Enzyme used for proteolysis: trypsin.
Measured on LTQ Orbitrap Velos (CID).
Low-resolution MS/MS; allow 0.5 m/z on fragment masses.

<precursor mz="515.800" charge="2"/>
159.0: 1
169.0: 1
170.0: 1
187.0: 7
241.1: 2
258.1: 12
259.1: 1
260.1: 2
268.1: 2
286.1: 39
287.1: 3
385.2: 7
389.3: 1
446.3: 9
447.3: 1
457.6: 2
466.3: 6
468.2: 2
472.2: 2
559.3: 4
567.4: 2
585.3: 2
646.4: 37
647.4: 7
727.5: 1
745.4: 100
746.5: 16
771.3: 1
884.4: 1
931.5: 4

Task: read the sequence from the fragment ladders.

The 2+ precursor ion, m/z 515.800, has neutral mass 1029.585 Da.

Series: y; read from: C-terminus; start: water plus a proton (19.018):
y2 260.1: +241.1 = a gap that could be K/Q + L/I
y ion 446.3: +186.2 = a gap that could be W, or A + D, or E + G, or S + V
y ion 559.3: +113.0 = L/I
y ion 646.4: +87.1 = S
y ion 745.4: +99.0 = V
y ion 931.5: +186.1 = W
Going from the last y ion to the whole peptide (MH+): 99.1 = V

b series | from N-terminus | start H+ (1.007):
b2 286.1: +285.1 = a gap that could be E + R, or V + W
b3 385.2: +99.1 = V
b4 472.2: +87.0 = S
b5 585.3: +113.1 = L/I
b ion 884.4: +299.1 = a gap that could be L/I + W
Difference between MH+ less water and the last b ion: 128.2 = K/Q

Between the cleavages of b 884.4 and y 260.1, by the precursor mass: 112.9 = L/I

These steps get as far as VWVSL(186.2 Da)L(K/Q), leaving the gaps open. Read L as L or I.

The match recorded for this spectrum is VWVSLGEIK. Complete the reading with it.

- GE: calculated 186.064, observed 186.2
The whole peptide comes to 1029.586 Da, against 1029.585 measured.

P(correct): 0.99
Identified fragments: 745.4 (y7); 286.1 (b2); 646.4 (y6); 746.5 (y7 M+1); 258.1 (a2); 446.3 (y4); 647.4 (y6 M+1); 385.2 (b3); 466.3 (y8++); 559.3 (y5); 931.5 (y8); 585.3 (b5); 567.4 (b5-H2O); 260.1 (y2); 268.1 (b2-H2O); 472.2 (b4); 447.3 (y4 M+1); 884.4 (b8)